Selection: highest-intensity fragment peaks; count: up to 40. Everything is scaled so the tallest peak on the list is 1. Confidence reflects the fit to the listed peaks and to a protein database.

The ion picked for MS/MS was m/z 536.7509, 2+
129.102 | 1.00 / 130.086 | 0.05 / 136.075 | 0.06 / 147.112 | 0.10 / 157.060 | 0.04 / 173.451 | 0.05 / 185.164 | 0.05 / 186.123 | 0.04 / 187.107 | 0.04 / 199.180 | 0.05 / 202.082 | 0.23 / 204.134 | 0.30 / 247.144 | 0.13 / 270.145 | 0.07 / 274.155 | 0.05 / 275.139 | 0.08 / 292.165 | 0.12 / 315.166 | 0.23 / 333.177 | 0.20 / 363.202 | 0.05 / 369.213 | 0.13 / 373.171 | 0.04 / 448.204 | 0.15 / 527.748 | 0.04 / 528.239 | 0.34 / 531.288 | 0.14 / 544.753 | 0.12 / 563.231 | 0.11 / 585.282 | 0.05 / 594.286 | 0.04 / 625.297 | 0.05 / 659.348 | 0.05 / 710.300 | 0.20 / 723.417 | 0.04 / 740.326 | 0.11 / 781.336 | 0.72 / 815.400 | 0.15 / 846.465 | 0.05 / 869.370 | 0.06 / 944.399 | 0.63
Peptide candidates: {"KYAFDDEGK": "high, 99%"}
Error: -0.0 ppm; Intensity explained: 76%; Bond coverage: 8 of 8; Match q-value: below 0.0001; Precursor neutral mass: 1071.487 Da; Residues whose order the peaks leave open: none
Assigned peaks:
y1-H2O 129.102
y1-NH3 130.086
immonium Y 136.075
y1 147.112
y2-H2O 186.123
y2-NH3 187.107
y2 204.134
b2-H2O 274.155
b2-NH3 275.139
b2 292.165
y3-H2O 315.166
y3 333.177
b3 363.202
y4 448.204
precursor-H2O 2+ 527.748
precursor-NH3 2+ 528.239
y5 563.231
b5 625.297
y6 710.300
b6 740.326
y7 781.336
b7 869.370
y8 944.399

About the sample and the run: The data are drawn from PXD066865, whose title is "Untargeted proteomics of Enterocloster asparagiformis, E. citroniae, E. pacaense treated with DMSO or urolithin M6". Anaerobic cultures treated 4 h with 50 µM urolithin M6 or DMSO; cells pelleted, PBS-washed, sonicated in Tris/NaCl lysis buffer with protease inhibitors; soluble proteins analysed by untargeted LC-MS/MS on an Orbitrap Fusion. The sample: material: cell lysate; treatment: vehicle (DMSO); time: 4 h. For digestion, trypsin was used. Spectrometer: Orbitrap Fusion.